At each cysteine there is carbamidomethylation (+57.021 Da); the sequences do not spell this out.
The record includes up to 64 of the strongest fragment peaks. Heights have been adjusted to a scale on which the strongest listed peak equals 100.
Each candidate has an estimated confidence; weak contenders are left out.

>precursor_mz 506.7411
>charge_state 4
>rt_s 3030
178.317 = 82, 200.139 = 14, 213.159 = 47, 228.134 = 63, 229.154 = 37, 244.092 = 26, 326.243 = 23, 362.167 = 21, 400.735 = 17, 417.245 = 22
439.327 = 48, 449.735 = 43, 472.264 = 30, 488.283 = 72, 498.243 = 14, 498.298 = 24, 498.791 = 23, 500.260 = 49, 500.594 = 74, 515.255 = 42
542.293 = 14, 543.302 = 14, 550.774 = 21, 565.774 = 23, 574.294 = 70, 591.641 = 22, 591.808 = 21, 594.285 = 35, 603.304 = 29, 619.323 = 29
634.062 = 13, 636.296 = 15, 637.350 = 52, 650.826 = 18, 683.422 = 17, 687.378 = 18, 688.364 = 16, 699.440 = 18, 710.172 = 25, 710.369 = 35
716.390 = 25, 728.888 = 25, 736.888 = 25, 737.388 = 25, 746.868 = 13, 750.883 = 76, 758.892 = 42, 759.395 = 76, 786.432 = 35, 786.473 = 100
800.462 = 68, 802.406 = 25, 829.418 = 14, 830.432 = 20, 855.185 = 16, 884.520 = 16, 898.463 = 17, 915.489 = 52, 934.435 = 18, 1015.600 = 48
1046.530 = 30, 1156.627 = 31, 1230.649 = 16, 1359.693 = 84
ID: THQNQDLGPFISHEMNR, fairly high
Monoisotopic mass: 2022.9330 Da
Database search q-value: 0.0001
Observed mass: 2022.935 Da
Peak labels: 498.243 -> c4 | 565.774 -> y9(2+) | 594.285 -> y10(2+) | 636.296 -> z16(3+) | 650.826 -> y11(2+) | 746.868 -> c13(2+)
Probably mixed in: DQTKPTNLMAIER, charge 3, m/z 506.26; its peaks: 244.092 -> b2 | 417.245 -> y3 | 488.283 -> y4 | 619.323 -> y5 | 898.463 -> b8

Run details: The sample: organism: Homo sapiens; method: Orbitrap Fusion Lumos, trypsin digest, EThcD. Digestion of the proteins employed trypsin. Peptide fragmentation: EThcD.